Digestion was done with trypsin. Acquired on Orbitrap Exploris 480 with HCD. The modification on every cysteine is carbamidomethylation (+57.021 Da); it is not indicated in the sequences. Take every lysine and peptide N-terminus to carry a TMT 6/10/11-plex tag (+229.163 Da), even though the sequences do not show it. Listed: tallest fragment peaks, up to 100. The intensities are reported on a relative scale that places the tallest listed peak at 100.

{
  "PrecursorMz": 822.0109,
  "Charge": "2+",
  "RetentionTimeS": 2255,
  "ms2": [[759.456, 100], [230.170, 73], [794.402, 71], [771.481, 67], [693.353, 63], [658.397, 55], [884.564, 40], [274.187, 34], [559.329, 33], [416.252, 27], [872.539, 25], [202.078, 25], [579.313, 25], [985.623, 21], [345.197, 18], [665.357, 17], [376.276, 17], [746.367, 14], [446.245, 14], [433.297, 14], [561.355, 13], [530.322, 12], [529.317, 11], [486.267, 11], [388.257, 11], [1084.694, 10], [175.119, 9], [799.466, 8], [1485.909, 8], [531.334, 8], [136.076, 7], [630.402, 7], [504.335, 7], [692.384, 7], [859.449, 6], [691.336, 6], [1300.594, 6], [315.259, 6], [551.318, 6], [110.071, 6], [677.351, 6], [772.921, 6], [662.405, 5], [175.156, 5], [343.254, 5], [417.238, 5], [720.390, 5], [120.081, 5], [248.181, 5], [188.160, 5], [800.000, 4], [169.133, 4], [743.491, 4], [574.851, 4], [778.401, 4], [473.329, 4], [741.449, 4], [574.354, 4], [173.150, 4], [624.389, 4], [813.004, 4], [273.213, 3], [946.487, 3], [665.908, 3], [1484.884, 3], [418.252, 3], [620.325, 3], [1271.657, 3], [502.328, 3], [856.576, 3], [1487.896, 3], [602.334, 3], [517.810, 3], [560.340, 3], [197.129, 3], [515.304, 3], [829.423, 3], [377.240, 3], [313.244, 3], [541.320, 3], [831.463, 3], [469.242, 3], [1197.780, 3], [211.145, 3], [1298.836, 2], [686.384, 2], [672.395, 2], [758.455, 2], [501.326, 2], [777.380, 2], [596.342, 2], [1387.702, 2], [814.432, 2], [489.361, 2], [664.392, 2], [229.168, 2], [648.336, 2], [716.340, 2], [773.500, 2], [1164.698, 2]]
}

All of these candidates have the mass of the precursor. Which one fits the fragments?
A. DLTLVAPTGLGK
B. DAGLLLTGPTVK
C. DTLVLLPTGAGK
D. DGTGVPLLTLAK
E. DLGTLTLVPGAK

C
Matched b and y ions per candidate: 8 for A, 3 for B, 17 for C, 3 for D and 5 for E.

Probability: 99%
Fragment annotation: int. LP = 211.145; intact tag = 230.170; b1 = 345.197; y1 = 376.276; a2 = 418.252; y2 = 433.297; b2 = 446.245; y3 = 504.335; a3 = 531.334; b3-H2O = 541.320; b3 = 559.329; y4 = 561.355; a4 = 630.402; b4 = 658.397; y5 = 662.405; y6-H2O = 741.449; a5 = 743.491; y6 = 759.456; b5 = 771.481; prec-H2O²⁺ = 813.004; a6 = 856.576; y7 = 872.539; b6 = 884.564; y8 = 985.623; y9 = 1084.694; y10 = 1197.780; y11 = 1298.836